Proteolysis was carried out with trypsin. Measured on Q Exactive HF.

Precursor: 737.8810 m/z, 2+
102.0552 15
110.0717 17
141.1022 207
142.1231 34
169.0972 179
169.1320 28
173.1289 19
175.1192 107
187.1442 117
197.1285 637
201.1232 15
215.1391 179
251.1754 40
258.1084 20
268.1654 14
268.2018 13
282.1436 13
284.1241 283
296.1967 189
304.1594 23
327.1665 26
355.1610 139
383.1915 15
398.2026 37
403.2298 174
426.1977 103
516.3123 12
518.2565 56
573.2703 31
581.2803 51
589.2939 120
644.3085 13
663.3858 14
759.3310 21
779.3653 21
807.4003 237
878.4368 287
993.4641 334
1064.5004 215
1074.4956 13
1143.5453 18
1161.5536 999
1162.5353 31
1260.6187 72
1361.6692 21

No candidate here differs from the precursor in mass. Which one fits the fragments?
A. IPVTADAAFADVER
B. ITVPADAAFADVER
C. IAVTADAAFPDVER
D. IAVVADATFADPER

Candidate B, ITVPADAAFADVER. The matched b and y ions number 10 for A, 14 for B, 5 for C and 3 for D.

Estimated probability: 99%
Ions assigned:
102.06: immonium E
141.10: internal PA-CO
169.10: internal PA
173.13: internal TV-CO
175.12: y1
187.14: a2
197.13: b2-H2O
201.12: internal TV
215.14: b2
258.11: internal ADA
268.17: internal VPA
284.12: internal PAD
296.20: b3-H2O
304.16: y2
355.16: internal PADA
383.19: internal VPAD
403.23: y3
426.20: internal PADAA
518.26: y4
573.27: internal PADAAF
581.28: y11++
589.29: y5
807.40: y7
878.44: y8
993.46: y9
1064.50: y10
1143.55: y11-H2O
1161.55: y11
1260.62: y12
1361.67: y13